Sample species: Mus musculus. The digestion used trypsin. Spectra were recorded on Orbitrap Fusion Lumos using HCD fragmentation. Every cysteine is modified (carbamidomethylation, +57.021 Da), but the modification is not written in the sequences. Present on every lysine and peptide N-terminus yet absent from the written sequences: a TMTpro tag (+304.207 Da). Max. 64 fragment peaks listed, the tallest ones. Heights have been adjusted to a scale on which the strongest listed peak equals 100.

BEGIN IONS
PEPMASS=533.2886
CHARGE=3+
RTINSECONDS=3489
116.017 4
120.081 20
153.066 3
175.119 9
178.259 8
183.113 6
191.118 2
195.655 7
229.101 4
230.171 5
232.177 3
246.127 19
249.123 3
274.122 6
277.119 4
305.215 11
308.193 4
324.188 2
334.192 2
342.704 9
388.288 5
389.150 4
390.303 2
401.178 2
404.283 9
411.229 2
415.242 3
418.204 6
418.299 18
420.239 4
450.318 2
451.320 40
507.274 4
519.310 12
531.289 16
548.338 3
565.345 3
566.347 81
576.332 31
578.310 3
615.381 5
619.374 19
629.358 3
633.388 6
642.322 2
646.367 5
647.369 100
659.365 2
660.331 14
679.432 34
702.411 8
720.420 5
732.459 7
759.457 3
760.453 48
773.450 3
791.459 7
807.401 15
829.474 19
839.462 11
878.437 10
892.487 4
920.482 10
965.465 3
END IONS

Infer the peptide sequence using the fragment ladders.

The precursor at m/z 533.2886, charge 3+, has a neutral mass of 1596.844 Da.

y ladder, starting at 19.018 for water plus a proton, read from the C-terminus:
y1 175.119: +156.101 = R
y3 418.204: +243.085 = tentatively D + Q, or E + N, or G + W, order unknown
y4 531.289: +113.085 = L/I
y5 660.331: +129.042 = E
y6 807.401: +147.070 = F
y7 878.437: +71.036 = A
y8 965.465: +87.028 = S
From: last y ion; to: whole peptide (MH+); difference: 632.39 = a stretch that the mass alone does not identify

b-ion series, N-terminus onward, starting at 1.007 (a proton):
b1 418.299: +417.292 = L/I with the terminal +304.21
b3 633.388: +215.089 = tentatively N + T, or Q + S, order unknown
b4 720.420: +87.032 = S
b5 791.459: +71.039 = A

Partial sequence: L(215.089 Da)SAFEL(243.085 Da)R. I and L are not distinguished.

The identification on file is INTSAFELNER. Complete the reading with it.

215.089 Da is NT, whose residues add up to 215.091.
243.085 Da is NE, whose residues add up to 243.086.
The peptide's calculated mass is 1596.843 Da.

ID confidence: high
Peaks accounted for: 120.081 (immonium F), 175.119 (y1), 305.215 (whole tag), 390.303 (a1), 401.178 (y3-NH3), 418.204 (y3), 418.299 (b1), 531.289 (y4), 615.381 (b3-H2O), 633.388 (b3), 642.322 (y5-H2O), 660.331 (y5), 702.411 (b4-H2O), 720.420 (b4), 773.450 (b5-H2O), 791.459 (b5), 807.401 (y6), 878.437 (y7), 965.465 (y8)
Further peaks fit a co-eluting peptide: VDGALCLDK (3+), giving 451.320 (y1), 519.310 (b2), 566.347 (y2), 576.332 (b3), 647.369 (b4), 679.432 (y3), 760.453 (b5), 839.462 (y4), 920.482 (b6)